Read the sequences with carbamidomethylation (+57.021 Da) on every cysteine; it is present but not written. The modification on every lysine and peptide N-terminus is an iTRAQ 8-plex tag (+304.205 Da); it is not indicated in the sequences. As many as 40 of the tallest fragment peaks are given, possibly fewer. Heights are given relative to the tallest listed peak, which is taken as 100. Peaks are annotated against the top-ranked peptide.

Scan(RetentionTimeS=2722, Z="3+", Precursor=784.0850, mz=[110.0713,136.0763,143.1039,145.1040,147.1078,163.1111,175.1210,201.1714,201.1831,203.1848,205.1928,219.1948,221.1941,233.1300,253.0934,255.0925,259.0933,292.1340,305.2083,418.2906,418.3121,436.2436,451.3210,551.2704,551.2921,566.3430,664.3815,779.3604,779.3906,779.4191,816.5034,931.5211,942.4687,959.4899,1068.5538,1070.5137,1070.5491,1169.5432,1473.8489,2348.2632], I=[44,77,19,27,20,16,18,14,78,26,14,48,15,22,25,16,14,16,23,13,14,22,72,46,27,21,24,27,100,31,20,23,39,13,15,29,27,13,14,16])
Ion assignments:
mz,ion
451.3210,y1 +K
816.5034,y4 +AFF
931.5211,y5 +D
551.2704,b2 +MD
779.3906,b4 +ID
942.4687,b5 +Y
1070.5137,b6 +Q
110.0713,imm(H)
136.0763,imm(Y)
Ranked matches:
* MDIDYQVLHDAFFK (prob. 0.99)
Chemical formula: C95[13C]14H164N24[15N]2O29S
Intensity explained: 39%
Cleavages seen: 7 of 13
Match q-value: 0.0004
Source protein: PSP proline-rich domain-containing protein (Ahy_B10g101019, A0A444WYE0)
Species: Arachis hypogaea
Measured neutral mass: 2349.233 Da
Order not fixed by the main ion series: M1-D2, I3-D4, V7-H9, A11-F13

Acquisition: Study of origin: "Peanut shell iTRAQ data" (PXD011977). Species sampled: Arachis hypogaea. Protease: trypsin. Instrument for these spectra: TripleTOF 5600.